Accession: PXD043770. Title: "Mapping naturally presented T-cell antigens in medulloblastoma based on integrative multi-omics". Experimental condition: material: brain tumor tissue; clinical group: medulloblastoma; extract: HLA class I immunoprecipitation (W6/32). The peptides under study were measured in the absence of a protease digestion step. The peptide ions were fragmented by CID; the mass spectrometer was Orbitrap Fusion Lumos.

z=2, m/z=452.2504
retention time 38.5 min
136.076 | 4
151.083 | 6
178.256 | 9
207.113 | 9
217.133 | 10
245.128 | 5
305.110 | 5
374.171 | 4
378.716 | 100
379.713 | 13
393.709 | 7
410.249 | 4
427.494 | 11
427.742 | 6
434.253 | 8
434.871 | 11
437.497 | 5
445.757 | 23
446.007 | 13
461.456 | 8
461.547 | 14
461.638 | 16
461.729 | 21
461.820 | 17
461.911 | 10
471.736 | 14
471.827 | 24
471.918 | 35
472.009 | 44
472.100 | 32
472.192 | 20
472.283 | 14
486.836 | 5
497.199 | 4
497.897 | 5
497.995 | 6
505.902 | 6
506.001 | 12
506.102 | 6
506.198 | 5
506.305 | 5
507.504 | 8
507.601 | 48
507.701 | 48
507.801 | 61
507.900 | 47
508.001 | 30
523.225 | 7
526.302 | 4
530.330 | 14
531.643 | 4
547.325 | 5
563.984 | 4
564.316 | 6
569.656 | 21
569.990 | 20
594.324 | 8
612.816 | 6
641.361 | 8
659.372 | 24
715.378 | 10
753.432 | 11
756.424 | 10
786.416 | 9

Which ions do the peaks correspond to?
217.133 = a2, 245.128 = b2, 374.171 = b3, 378.716 = y8++, 393.709 = b8++, 530.330 = y6, 641.361 = y7-H2O, 659.372 = y7, 715.378 = b7, 756.424 = y8, 786.416 = b8

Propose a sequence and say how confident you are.
FPEGKGVAV (99%)

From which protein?
Calcium-independent phospholipase A2-gamma (PNPLA8, Q9NP80), residues 393 to 401.